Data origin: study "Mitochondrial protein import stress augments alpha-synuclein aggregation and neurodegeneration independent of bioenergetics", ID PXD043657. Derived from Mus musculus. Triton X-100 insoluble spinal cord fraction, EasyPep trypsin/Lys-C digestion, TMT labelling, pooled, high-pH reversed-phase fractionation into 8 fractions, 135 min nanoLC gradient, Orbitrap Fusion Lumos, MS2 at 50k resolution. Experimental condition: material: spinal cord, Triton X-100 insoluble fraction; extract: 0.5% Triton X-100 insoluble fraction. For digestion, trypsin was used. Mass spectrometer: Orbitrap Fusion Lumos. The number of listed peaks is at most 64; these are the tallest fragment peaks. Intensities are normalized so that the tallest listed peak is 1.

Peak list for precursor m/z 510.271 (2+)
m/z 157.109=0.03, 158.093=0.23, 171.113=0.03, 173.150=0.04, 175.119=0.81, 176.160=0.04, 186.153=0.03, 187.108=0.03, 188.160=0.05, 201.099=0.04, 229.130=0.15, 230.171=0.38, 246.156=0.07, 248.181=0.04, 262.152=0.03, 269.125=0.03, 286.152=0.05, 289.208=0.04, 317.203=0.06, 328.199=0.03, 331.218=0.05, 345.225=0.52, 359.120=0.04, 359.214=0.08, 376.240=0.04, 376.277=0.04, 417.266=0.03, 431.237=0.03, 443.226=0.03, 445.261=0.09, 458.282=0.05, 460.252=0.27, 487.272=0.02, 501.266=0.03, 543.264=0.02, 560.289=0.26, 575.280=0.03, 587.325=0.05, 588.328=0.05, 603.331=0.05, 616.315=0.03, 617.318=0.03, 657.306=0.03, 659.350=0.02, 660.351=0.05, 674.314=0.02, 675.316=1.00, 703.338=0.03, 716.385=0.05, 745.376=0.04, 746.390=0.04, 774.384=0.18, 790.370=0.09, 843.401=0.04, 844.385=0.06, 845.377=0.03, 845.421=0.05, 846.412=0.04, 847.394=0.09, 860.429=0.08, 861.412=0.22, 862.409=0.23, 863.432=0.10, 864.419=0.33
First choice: (tmt)-SQDDVAR (confident)
Mods: a TMT 6/10/11-plex tag on the N-terminus
Molecular formula: C38[13C]4H71N12[15N]O16
Theoretical neutral mass: 1018.5246 Da
Matched intensity: 66%
Bond coverage: 6 of 6
Order not fixed by the main ion series: none
Ion assignments: 175.119 (y1) | 246.156 (y2) | 345.225 (y3) | 460.252 (y4) | 575.280 (y5) | 703.338 (y6) | 317.203 (b1) | 445.261 (b2) | 560.289 (b3) | 675.316 (b4) | 774.384 (b5) | 845.421 (b6) | 157.109 (y1-H2O) | 158.093 (y1-NH3) | 229.130 (y2-NH3) | 328.199 (y3-NH3) | 443.226 (y4-NH3) | 543.264 (b3-NH3) | 657.306 (b4-H2O) | 289.208 (a1) | 417.266 (a2) | 746.390 (a5) | 501.266 (precursor-H2O++) | 171.113 (internal VA) | 359.120 (internal QDD) | 230.171 (intact tag)